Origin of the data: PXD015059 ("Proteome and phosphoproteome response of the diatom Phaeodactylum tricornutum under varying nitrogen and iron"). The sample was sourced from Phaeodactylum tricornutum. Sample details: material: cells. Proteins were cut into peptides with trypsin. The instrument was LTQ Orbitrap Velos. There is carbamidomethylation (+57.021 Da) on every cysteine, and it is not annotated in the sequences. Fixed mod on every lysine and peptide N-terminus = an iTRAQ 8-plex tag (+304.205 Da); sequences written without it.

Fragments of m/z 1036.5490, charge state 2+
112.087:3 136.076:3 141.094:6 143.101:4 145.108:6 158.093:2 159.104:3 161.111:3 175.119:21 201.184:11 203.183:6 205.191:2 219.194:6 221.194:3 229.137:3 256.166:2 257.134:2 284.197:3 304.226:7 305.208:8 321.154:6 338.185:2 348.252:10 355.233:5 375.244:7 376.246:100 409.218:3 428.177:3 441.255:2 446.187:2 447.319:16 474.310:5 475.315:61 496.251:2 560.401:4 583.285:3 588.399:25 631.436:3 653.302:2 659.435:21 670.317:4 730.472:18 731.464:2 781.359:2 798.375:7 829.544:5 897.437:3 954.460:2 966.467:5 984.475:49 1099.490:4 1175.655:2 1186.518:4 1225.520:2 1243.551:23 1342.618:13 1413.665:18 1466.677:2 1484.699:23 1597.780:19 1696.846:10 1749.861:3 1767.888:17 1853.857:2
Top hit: AVIAAVGSDSVGASSSAYR
Chance of being right: 99%
Runners-up: none
Modifications: only the fixed ones | Calculated mass: 2071.0853 Da | Error: -0.9 ppm | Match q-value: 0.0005 | From protein: SET domain-containing protein (PTTT1_LOCUS2480, A0A8J9RY90) | Location: 830-848 | Species: Phaeodactylum tricornutum | Measured neutral mass: 2071.083 Da
Explained peaks:
  112.087 imm(R-NH3)
  136.076 imm(Y)
  158.093 y1-NH3
  175.119 y1
  256.166 int. IAA
  284.197 int. VIA
  321.154 y2-NH3
  338.185 y2
  348.252 a1
  355.233 int. VIAA
  376.246 b1
  409.218 y3
  447.319 a2
  475.315 b2
  496.251 y4
  560.401 a3
  583.285 y5
  588.399 b3
  659.435 b4
  670.317 y6
  730.472 b5
  781.359 y8-NH3
  798.375 y8
  829.544 b6
  897.437 y9
  966.467 y10-H2O
  984.475 y10
  1099.490 y11
  1175.655 b10
  1186.518 y12
  1225.520 y13-H2O
  1243.551 y13
  1342.618 y14
  1413.665 y15
  1466.677 y16-H2O
  1484.699 y16
  1597.780 y17
  1696.846 y18